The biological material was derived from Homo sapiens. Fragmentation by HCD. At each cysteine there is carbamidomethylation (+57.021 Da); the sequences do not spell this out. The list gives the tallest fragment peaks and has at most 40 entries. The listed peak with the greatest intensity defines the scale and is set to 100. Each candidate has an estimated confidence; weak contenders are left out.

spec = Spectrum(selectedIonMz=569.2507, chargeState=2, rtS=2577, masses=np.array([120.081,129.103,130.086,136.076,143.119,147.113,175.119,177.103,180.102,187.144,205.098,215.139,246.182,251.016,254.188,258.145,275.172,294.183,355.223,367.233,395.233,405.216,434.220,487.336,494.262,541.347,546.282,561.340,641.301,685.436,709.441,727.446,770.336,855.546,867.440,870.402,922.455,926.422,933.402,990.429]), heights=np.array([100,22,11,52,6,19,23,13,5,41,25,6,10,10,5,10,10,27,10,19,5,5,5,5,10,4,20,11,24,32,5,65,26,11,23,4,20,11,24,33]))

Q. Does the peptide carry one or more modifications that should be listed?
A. Yes, this peptide carries oxidation on M5.

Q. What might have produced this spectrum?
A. FGYEM[+15.9949]AEFK
Match probability: 0.99
Alternative assignments: none close

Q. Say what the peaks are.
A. 120.081 [immonium F], 129.103 [y1-18], 130.086 [y1-17], 136.076 [immonium Y], 147.113 [y1], 177.103 [a2], 205.098 [b2], 294.183 [y2], 405.216 [y3-18], 494.262 [y4], 641.301 [y5], 770.336 [y6], 933.402 [y7], 990.429 [y8]

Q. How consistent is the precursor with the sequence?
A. Theoretical m/z = 569.2497, thus error = +1.8 ppm.

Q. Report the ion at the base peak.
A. Ion immonium F is the peak at m/z 120.081: the immonium ion of phenylalanine.

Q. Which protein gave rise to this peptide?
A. mRNA turnover protein 4 homolog (MRTO4, Q9UKD2), residues 193 to 201.